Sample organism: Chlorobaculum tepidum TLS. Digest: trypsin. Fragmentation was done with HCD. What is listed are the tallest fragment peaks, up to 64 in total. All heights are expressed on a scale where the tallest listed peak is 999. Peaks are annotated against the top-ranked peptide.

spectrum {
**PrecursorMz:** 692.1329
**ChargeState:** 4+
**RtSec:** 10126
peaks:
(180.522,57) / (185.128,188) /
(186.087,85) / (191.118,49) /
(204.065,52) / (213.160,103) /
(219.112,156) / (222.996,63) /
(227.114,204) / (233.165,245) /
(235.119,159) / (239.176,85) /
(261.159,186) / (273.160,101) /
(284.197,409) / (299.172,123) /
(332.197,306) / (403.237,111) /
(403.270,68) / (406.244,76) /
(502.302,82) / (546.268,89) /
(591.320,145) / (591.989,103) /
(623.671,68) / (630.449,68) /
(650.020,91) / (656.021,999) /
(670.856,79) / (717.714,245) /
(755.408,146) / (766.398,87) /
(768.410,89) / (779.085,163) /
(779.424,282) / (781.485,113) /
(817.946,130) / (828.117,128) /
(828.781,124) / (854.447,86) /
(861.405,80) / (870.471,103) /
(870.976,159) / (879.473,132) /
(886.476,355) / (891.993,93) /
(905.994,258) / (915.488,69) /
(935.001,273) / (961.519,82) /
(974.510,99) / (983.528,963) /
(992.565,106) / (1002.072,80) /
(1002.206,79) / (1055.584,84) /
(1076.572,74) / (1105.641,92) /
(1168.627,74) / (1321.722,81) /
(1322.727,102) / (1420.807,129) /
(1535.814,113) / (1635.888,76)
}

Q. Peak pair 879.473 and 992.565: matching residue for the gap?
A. The distance between the peaks is 113.092, which fits the residue mass of leucine or isoleucine (L/I), 113.084.

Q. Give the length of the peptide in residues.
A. 26 amino acid residues.

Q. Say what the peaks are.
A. 656.021 (y_18(3+)), 983.528 (y_18(2+)), 284.197 (b_3), 886.476 (y_16(2+)), 332.197 (int LFA), 779.424 (y_22(3+)+i), 935.001 (y_17(2+)), 233.165 (int LF-CO), 717.714 (y_20(3+)), 227.114 (y_2), 185.128 (int AL), 261.159 (int LF), 779.085 (y_22(3+)), 235.119 (int PH), 219.112 (int FA), 755.408 (y_21(3+)), 591.320 (y_16(3+)), 879.473 (y_8), 817.946 (y_15(2+)), 828.117 (y_23(3+)), 299.172 (int LGQ), 1535.814 (y_14), 992.565 (y_9), 213.160 (int VL), 1322.727 (y_12+i), 1105.641 (y_10), 546.268 (int PPHVD), 768.410 (y_14(2+)), 766.398 (y_7), 186.087 (int GQ), 502.302 (b_5), 1321.722 (y_12), 623.671 (y_17(3+)), 191.118 (int FA-CO)

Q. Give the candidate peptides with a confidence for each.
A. AVLFALGQPPHVDVSEIIIRPTGQAH
Estimated probability: 0.98

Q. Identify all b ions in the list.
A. b3 and b5.

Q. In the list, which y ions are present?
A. y2, y7, y8, y9, y10, y12, y14, y15, y16, y17, y18, y20, y21, y22 and y23.

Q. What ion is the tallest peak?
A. The ion y_18(3+) accounts for m/z 656.021: the last 18 residues (PPHVDVSEIIIRPTGQAH), charge 3+.